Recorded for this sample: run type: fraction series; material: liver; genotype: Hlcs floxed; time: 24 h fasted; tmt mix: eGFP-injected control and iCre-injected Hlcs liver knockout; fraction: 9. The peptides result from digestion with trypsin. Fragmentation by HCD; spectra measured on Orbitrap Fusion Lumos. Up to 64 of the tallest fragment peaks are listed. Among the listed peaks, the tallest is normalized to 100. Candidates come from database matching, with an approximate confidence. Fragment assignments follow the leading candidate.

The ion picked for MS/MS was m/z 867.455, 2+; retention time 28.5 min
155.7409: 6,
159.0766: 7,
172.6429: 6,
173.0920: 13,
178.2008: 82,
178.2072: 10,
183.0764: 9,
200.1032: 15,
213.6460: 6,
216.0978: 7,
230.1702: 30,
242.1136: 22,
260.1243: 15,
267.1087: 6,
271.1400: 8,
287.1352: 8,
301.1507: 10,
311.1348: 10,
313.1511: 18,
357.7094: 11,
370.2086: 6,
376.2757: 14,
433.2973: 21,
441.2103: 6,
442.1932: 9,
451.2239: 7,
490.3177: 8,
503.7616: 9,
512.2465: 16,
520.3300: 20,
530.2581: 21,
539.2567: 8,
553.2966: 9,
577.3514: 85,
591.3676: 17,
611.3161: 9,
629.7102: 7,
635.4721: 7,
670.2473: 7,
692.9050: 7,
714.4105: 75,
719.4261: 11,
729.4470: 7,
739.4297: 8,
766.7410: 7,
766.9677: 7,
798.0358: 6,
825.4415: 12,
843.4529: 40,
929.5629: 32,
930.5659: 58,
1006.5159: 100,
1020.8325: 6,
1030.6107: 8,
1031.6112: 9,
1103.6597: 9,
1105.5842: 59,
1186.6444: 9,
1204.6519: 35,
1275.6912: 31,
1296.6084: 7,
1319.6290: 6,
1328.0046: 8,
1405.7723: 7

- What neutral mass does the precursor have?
  1732.895 Da, obtained as 2 × (m/z − 1.00728).

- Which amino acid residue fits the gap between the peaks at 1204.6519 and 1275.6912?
  Between the peaks lies a gap of 71.0393, matching alanine (A), for which the residue mass is 71.0371.

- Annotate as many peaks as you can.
  - y1, 376.2757
- y2, 433.2973
- y3, 520.3300
- y4, 577.3514
- y5, 714.4105
- y6, 843.4529
- y7, 1006.5159
- y7++, 503.7616
- y8, 1105.5842
- y8++, 553.2966
- y9, 1204.6519
- y10, 1275.6912
- b2, 159.0766
- b3, 260.1243
- b6, 530.2581
- y6-H2O, 825.4415
- y9-H2O, 1186.6444
- b3-H2O, 242.1136
- b4-H2O, 313.1511
- b5-H2O, 441.2103
- b5-NH3, 442.1932
- b6-H2O, 512.2465
- b7-H2O, 611.3161
- internal AT, 173.0920
- internal AQ, 200.1032
- internal EH, 267.1087
- internal AQA, 271.1400
- internal TAQ, 301.1507
- internal AQAV, 370.2086
- tag ion, 230.1702

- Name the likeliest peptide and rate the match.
  SATAQAVVYEHGSGK[+229.1629]
Certainty: near certain
Other candidates: -

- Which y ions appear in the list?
  y1, y2, y3, y4, y5, y6, y7, y8, y9 and y10.

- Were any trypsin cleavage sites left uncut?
  Zero.

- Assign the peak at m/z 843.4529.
  m/z: 843.4529 | Ion: y6 | Description: the last 6 residues (EHGSGK), charge 1+

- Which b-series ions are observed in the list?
  b2, b3 and b6.